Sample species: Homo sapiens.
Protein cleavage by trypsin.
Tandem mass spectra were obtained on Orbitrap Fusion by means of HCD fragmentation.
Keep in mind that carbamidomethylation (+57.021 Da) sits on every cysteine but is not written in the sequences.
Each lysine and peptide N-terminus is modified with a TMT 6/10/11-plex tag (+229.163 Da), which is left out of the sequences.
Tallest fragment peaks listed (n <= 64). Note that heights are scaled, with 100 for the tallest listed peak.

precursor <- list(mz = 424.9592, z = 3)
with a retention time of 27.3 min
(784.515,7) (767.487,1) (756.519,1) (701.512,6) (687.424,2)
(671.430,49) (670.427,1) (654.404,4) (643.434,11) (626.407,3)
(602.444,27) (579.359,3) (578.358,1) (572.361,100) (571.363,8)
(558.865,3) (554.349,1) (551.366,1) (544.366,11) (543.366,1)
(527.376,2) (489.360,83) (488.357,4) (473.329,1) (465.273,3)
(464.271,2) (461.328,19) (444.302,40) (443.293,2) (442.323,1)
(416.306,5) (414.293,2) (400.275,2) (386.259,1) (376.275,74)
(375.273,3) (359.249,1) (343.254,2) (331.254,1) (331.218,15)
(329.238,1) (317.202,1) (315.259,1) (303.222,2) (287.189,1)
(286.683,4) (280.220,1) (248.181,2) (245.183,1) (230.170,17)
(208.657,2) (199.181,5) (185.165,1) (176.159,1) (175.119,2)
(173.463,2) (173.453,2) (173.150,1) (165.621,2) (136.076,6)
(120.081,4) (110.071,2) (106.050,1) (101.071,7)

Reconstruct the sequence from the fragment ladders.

Neutral mass 1271.856 Da (precursor m/z 424.9592, 3+).

y-ion ladder, read starting at the C-terminus, from H2O plus a proton (19.018):
y1 376.275: +357.257 = K(+229.16)
y2 489.360: +113.085 = L/I
y3 602.444: +113.084 = L/I
y4 701.512: +99.068 = V
End of the y ladder to MH+: 571.35 = maybe R + W, after taking off the terminal +229.16; order not shown

b series from the N-terminal end, starting value H+ (1.007):
b1 331.218: +330.211 = T with the terminal +229.16
b2 444.302: +113.084 = L/I
b3 572.361: +128.059 = Q
b4 671.430: +99.069 = V
b5 784.515: +113.085 = L/I
What remains between the final b ion and the whole peptide (MH+, less water)? 470.34 = maybe K(+229.16) + L/I; order not shown

TLQVLIK is the matched peptide, and its calculated mass is 1271.858 Da. Caveat: nothing in these steps tells L from I.

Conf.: 0.95
Assignments: 376.275 y_1, 489.360 y_2, 245.183 y_2^2, 602.444 y_3, 701.512 y_4, 331.218 b_1, 444.302 b_2, 572.361 b_3, 671.430 b_4, 784.515 b_5, 359.249 y_1-NH3, 554.349 b_3-H2O, 654.404 b_4-NH3, 767.487 b_5-NH3, 303.222 a_1, 416.306 a_2, 544.366 a_3, 643.434 a_4, 756.519 a_5, 101.071 imm Q, 230.170 tag ion